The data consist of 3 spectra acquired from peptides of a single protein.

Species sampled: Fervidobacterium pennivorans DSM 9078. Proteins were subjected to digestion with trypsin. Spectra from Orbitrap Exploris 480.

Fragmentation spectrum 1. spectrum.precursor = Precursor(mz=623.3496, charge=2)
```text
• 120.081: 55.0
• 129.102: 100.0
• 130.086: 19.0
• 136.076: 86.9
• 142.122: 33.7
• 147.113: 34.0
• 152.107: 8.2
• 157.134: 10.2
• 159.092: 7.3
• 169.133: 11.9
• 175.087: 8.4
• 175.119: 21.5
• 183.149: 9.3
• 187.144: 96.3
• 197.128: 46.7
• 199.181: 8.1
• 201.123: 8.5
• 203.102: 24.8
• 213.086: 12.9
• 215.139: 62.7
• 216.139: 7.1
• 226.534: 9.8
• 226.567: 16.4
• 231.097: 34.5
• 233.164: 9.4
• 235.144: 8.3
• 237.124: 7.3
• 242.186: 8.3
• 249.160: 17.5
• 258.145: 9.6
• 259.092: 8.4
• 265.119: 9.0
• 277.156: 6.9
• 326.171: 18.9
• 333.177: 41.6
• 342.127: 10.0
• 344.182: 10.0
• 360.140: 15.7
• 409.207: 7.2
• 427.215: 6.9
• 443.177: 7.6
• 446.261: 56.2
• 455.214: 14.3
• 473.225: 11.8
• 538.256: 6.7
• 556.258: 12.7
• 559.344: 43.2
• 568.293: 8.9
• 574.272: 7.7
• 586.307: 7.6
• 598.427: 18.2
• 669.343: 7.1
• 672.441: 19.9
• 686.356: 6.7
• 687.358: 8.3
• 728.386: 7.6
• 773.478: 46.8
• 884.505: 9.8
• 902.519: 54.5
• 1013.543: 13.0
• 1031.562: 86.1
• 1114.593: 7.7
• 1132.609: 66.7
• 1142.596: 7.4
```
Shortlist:
  ITEETIILGEK | 99%
Marked peaks:
mz,ion
129.10,y1-H2O
130.09,y1-NH3
147.11,y1
187.14,a2
197.13,b2-H2O
203.10,internal TE-CO
213.09,internal TE-H2O
215.14,b2
231.10,internal TE
258.15,y2-H2O
259.09,internal EE
326.17,b3-H2O
333.18,y3
342.13,internal TEE-H2O
344.18,b3
360.14,internal TEE
446.26,y4
455.21,b4-H2O
473.23,b4
556.26,b5-H2O
559.34,y5
574.27,b5
669.34,b6-H2O
687.36,b6
773.48,y7
884.51,y8-H2O
902.52,y8
1013.54,y9-H2O
1031.56,y9
1114.59,y10-H2O
1132.61,y10

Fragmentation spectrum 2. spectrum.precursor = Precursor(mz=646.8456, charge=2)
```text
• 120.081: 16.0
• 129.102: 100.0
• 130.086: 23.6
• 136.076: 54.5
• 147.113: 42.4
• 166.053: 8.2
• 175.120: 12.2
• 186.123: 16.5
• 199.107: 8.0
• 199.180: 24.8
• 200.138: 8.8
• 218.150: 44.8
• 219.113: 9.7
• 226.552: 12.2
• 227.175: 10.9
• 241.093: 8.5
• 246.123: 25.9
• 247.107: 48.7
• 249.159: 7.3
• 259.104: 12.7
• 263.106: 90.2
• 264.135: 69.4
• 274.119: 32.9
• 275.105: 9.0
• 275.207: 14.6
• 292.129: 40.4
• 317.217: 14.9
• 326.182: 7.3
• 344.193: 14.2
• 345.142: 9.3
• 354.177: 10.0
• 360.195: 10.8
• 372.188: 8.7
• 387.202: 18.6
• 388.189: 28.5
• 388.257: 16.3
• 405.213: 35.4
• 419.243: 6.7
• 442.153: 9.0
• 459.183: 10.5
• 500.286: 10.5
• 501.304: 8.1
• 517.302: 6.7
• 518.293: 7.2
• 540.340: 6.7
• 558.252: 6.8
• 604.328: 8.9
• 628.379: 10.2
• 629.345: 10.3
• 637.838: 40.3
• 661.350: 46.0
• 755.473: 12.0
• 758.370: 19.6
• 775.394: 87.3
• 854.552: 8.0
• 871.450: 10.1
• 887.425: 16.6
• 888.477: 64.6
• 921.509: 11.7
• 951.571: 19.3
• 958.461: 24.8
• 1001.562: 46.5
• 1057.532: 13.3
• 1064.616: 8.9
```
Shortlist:
  QYLLNGSEAVAK | 99%
Marked peaks:
mz,ion
129.10,y1-H2O
130.09,y1-NH3
136.08,imm(Y)
147.11,y1
199.18,internal LL-CO
200.14,y2-H2O
218.15,y2
227.18,internal LL
241.09,internal NGS-H2O
259.10,internal NGS
264.14,a2
274.12,b2-H2O
275.11,b2-NH3
292.13,b2
317.22,y3
345.14,internal GSEA
372.19,internal LNGS
387.20,b3-H2O
388.19,b3-NH3
388.26,y4
405.21,b3
500.29,b4-H2O
517.30,y5
518.29,b4
604.33,y6
637.84,parent-H2O++
661.35,y7
775.39,y8
871.45,y9-NH3
887.43,b8-H2O
888.48,y9
958.46,b9-H2O
1001.56,y10
1057.53,b10-H2O

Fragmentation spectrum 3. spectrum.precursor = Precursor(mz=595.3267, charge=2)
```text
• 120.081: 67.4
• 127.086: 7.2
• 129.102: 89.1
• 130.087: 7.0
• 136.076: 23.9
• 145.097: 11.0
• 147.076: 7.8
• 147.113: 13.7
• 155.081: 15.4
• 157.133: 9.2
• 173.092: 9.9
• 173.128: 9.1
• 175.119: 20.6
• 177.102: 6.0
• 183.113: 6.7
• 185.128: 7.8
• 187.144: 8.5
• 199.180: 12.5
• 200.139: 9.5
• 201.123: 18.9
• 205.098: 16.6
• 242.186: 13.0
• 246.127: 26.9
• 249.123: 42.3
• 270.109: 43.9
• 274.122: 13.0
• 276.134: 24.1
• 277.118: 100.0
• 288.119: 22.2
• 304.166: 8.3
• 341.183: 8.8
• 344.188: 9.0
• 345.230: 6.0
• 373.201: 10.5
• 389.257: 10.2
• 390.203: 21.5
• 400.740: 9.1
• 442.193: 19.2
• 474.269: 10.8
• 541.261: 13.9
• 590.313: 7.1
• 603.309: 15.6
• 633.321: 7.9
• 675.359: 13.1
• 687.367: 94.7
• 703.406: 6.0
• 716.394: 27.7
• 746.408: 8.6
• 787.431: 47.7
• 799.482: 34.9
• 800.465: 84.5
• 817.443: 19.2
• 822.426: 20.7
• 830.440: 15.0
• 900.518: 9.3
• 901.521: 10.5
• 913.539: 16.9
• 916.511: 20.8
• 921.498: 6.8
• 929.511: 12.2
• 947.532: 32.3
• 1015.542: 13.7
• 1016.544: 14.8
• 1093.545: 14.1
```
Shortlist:
  FEIIPSEQVK | 99%
Marked peaks:
mz,ion
120.08,imm(F)
129.10,y1-H2O
130.09,y1-NH3
147.11,y1
249.12,a2
277.12,b2
344.19,y6++
390.20,b3
442.19,internal PSEQ
541.26,internal PSEQV
590.31,y5
687.37,b6
800.47,y7
913.54,y8
Apparently also in the isolation window: ATDIALEELGR, charge 2, m/z 594.32; its peaks: b2 173.09, y1 175.12, b3 288.12, y4 474.27, y5 603.31, y6 716.39, y7 787.43, y8 900.52, y9 1015.54

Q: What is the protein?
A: 2-oxoacid:acceptor oxidoreductase, alpha subunit (Ferpe_0301, H9UA99).

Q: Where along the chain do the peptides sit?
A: ITEETIILGEK (88-98), FEIIPSEQVK (181-190), QYLLNGSEAVAK (192-203).

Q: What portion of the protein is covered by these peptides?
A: 33 out of 560 residues (6%).